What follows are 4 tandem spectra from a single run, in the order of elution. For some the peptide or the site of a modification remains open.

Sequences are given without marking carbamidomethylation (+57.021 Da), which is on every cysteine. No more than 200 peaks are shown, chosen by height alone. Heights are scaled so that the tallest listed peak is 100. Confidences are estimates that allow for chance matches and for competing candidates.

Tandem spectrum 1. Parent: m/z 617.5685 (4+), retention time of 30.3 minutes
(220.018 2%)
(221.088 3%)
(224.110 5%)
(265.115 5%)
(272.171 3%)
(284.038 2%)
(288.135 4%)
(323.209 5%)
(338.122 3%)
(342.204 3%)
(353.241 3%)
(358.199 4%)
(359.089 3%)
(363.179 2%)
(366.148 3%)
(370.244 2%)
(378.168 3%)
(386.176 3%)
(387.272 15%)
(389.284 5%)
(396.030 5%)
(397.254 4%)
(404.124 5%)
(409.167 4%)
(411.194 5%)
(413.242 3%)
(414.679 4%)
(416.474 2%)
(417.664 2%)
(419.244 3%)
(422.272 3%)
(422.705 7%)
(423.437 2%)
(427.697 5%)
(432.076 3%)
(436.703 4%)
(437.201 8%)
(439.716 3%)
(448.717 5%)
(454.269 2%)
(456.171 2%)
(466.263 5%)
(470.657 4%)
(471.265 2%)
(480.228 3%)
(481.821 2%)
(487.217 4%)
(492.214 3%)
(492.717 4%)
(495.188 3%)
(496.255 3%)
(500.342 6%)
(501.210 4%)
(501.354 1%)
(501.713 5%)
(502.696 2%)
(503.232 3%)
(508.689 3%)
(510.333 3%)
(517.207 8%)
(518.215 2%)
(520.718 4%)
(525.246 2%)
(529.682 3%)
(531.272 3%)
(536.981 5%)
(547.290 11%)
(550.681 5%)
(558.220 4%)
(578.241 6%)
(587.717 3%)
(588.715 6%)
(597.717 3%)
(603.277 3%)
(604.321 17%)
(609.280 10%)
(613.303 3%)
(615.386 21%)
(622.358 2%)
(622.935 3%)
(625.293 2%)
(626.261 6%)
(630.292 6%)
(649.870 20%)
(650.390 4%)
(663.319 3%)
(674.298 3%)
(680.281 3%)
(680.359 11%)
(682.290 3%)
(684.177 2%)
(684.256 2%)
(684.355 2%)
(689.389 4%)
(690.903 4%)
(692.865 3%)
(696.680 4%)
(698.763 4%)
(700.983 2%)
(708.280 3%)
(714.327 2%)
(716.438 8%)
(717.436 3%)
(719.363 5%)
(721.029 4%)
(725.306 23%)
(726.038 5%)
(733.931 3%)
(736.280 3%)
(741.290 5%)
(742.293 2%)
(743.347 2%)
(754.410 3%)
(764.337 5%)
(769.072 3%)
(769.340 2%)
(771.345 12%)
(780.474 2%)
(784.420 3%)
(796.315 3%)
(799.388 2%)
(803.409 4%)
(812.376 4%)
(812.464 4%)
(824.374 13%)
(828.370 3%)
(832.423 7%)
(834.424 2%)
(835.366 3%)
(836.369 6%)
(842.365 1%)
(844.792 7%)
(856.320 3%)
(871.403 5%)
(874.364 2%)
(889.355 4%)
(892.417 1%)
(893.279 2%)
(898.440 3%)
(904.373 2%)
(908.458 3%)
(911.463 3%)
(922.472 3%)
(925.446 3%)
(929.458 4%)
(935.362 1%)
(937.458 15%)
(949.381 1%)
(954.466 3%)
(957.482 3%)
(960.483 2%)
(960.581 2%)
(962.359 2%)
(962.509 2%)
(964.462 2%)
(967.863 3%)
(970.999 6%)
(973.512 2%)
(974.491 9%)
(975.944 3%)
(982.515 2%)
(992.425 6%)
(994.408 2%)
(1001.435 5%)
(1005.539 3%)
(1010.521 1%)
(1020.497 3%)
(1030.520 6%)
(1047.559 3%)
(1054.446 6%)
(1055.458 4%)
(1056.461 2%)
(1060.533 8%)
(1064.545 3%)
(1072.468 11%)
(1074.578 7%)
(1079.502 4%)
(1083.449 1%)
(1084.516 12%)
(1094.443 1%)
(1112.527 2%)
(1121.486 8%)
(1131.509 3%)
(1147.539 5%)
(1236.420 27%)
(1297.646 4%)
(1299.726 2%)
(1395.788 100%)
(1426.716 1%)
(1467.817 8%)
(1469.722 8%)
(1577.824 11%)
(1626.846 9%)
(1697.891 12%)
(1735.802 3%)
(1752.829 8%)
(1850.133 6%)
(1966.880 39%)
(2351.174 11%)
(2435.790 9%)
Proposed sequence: YLNHNETEAPPKVEETDIVLR - 90%
PTMs: none
Precursor mass error: +2.4 ppm
Order not fixed by the main ion series: Y1-E6, P11-E15, D17-I18, V19-R21
Marked peaks: y12 (1395.79), y5 (615.39), y11²⁺ (649.87), y3 (387.27), b6 (771.35), internal PPKVEE (680.36), b9 (1072.47), y6 (716.44), y18-NH3²⁺ (1030.52), b8 (1001.44), internal PPK (323.21), b7-H2O²⁺ (427.70), b7²⁺ (436.70), y12-H2O²⁺ (689.39), b6²⁺ (386.18), b8-H2O²⁺ (492.21), y6 iso1 (717.44), b17-NH3²⁺ (975.94), y8-NH3 (957.48), internal PKVEET (684.36), internal PKVE (454.27), y3-NH3 (370.24), a6 (743.35)

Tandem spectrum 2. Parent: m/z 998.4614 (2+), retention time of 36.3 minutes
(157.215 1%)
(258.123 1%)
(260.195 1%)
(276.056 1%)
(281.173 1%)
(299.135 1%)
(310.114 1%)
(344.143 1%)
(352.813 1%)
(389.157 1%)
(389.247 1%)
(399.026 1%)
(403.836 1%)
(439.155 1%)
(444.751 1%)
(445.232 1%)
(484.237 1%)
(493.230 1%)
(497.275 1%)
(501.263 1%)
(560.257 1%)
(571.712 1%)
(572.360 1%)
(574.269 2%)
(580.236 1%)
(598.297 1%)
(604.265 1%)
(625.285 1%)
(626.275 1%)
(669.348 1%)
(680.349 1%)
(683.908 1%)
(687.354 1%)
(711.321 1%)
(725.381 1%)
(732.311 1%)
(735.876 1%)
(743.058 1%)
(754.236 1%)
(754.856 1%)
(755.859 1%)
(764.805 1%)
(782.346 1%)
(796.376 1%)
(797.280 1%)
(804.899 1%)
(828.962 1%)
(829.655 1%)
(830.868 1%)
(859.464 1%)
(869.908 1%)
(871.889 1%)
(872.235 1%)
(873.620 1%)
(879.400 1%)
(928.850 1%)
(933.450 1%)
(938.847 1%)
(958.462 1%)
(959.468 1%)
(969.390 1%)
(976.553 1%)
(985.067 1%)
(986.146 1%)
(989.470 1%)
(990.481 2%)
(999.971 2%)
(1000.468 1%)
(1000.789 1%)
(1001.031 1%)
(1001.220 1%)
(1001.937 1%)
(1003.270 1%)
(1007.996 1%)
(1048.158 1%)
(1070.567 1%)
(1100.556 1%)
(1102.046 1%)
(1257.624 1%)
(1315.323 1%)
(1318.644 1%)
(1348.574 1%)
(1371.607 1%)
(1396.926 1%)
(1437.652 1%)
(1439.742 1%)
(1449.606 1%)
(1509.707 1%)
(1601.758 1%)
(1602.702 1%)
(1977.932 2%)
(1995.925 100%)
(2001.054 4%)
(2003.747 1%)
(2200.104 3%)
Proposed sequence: AWMVHDGEIYNYQELK - 60%
Marked peaks: precursor (1995.93), y12²⁺ (754.86), b3 (389.16), y5 (680.35), y8 (1070.57), b2 (258.12), b5 (625.29), y14²⁺ (869.91), y2 (260.20), y3 (389.25), precursor-H2O²⁺ (989.47)

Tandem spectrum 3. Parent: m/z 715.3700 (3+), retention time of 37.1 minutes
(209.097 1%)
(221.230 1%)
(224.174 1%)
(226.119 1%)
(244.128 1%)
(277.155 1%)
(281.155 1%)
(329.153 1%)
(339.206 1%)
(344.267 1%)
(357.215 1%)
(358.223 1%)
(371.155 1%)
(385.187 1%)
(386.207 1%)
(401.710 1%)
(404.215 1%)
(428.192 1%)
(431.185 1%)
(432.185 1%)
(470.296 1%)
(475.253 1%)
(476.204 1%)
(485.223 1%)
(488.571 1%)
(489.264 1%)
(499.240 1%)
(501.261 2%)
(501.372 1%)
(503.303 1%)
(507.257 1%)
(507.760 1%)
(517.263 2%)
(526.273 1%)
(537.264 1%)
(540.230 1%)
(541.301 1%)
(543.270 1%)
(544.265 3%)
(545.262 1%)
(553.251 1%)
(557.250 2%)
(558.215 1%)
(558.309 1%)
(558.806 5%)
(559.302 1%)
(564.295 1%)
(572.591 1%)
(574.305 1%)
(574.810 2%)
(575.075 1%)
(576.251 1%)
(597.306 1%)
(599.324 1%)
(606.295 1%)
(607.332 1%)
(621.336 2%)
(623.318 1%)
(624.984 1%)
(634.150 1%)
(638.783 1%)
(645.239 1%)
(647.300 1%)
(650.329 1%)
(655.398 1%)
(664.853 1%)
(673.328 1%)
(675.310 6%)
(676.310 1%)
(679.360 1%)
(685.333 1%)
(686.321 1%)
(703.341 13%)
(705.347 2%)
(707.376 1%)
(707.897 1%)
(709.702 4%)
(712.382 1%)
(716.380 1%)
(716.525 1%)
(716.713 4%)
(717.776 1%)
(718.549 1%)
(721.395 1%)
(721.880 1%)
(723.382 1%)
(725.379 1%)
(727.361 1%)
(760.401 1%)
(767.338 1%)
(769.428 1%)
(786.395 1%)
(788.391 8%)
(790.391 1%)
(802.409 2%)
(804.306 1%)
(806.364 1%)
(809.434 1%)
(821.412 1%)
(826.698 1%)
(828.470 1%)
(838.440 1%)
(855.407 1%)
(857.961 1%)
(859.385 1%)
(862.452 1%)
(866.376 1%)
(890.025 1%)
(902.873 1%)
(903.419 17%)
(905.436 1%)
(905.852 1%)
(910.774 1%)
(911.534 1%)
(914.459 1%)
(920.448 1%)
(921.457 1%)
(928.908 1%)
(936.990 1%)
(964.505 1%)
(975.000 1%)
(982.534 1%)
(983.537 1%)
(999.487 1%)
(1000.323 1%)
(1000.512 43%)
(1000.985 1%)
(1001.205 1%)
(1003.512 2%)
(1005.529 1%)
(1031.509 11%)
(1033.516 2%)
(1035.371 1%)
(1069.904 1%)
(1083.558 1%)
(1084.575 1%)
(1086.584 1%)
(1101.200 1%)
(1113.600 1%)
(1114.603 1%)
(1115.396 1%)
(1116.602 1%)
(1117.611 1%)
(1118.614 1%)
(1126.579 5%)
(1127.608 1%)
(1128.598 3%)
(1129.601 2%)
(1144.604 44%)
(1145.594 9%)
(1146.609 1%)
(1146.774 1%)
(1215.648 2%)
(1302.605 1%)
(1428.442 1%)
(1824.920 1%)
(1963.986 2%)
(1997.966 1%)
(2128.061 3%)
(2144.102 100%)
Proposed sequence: RCNLMLDKIPTVPMAQEK - 99%
PTMs: only the fixed ones
Precursor mass error: -3.3 ppm
Order not fixed by the main ion series: R1-N3, Q16-E17
Marked peaks: precursor (2144.10), b9 (1144.60), y9 (1000.51), b7 (903.42), y6 (703.34), b8 (1031.51), b6 (788.39), b5 (675.31), b9-H2O (1126.58), precursor-NH3³⁺ (709.70), b4 (544.27), b10²⁺ (621.34), a8 (1003.51), y7 (802.41), b5 iso1 (676.31), a9 (1116.60), y6-NH3 (686.32), b9-NH3²⁺ (564.30), internal LDK (357.22), b17 (1997.97), y4 (475.25), b8-H2O²⁺ (507.26), b15-NH3²⁺ (862.45), y7²⁺ (401.71), b12-H2O²⁺ (712.38), b3 (431.19), internal PTVPM (526.27), b12²⁺ (721.40), y10 (1113.60), y6-H2O (685.33), internal LDKI (470.30), y5 (606.30), internal PTVPMA (597.31), b3 iso1 (432.19), b5-H2O²⁺ (329.15), y3 (404.22), y3-H2O (386.21), b17²⁺ (999.49), internal DK (244.13), a9 iso1 (1117.61), a9 iso2 (1118.61)

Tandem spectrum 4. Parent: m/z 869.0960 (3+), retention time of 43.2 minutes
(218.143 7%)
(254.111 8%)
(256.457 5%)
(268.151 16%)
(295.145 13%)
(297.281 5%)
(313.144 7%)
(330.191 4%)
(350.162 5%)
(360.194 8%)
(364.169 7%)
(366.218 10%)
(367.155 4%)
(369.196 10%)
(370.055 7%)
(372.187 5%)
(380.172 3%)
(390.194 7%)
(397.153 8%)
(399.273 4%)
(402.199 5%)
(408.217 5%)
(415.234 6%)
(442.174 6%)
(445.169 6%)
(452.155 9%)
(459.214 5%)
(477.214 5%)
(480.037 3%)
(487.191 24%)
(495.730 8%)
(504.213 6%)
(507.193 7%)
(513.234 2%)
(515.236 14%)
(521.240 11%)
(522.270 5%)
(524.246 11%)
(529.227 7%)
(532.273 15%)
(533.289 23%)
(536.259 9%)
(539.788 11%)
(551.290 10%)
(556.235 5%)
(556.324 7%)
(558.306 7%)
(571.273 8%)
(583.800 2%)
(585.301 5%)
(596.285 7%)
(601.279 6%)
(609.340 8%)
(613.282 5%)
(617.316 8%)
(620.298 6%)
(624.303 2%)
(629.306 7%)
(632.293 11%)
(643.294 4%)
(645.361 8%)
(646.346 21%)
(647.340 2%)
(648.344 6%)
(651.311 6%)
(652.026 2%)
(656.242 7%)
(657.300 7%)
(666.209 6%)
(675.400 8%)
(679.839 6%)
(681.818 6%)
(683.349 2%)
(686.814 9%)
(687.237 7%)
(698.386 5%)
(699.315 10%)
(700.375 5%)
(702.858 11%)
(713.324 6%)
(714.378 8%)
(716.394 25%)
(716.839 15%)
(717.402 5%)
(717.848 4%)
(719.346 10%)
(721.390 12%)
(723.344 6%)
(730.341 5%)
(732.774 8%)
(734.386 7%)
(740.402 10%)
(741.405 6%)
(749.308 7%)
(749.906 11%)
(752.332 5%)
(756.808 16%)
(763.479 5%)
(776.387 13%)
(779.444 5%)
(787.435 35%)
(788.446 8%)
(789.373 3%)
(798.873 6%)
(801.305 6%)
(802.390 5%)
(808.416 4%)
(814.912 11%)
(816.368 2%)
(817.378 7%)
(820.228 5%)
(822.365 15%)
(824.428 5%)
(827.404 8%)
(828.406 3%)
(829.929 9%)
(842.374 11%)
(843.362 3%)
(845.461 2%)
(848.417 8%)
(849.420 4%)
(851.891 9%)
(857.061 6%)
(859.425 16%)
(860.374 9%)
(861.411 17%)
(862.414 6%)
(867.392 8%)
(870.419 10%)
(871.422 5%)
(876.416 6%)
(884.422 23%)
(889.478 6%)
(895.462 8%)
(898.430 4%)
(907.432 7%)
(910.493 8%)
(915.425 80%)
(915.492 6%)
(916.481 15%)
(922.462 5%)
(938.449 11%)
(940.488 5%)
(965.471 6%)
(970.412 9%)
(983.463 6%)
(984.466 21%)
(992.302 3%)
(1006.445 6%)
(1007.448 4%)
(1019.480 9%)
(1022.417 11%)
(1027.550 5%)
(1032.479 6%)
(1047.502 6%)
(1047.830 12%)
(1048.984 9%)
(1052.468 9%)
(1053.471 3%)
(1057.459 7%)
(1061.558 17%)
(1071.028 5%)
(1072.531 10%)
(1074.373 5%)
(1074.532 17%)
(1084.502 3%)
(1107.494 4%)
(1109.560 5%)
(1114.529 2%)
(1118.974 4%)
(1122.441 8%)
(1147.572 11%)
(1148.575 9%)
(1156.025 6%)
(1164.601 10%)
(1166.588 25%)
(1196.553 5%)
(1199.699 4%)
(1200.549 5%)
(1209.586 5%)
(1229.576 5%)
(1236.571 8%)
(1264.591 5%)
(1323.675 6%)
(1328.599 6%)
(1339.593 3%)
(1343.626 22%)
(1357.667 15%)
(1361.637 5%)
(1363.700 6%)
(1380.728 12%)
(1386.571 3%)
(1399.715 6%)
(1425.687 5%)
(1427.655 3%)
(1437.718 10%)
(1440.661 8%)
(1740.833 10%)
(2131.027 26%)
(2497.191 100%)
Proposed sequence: FFYPGTEQSLNGVSYQAAIEAQGK - 90%
PTMs: none
Precursor mass error: +6.3 ppm
Order not fixed by the main ion series: P4-T6, L10-V13, E20-K24
Marked peaks: y8 (787.44), y21-NH3 (2131.03), y7 (716.39), y21²⁺ (1074.53), y5 (532.27), y5-NH3 (515.24), b2 (295.15), y18-NH3²⁺ (938.45), y10²⁺ (539.79), b7 (842.37), y11-H2O (1147.57), y11-H2O iso1 (1148.58), b8 (970.41), y6 (645.36), b13 (1440.66), b9 (1057.46), y9 (915.49), b6 (713.32), y23²⁺ (1229.58), y7-H2O (698.39), y7 iso1 (717.40)

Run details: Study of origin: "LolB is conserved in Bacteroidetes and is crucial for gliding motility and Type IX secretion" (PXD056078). Sample: Flavobacterium johnsoniae. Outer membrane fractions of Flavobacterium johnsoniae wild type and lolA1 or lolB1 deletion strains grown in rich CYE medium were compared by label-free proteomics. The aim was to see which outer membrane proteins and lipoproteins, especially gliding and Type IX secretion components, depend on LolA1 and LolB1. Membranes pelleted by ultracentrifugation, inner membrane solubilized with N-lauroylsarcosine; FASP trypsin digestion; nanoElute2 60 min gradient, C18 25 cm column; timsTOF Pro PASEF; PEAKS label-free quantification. The sample was digested using trypsin. Instrument = timsTOF Pro.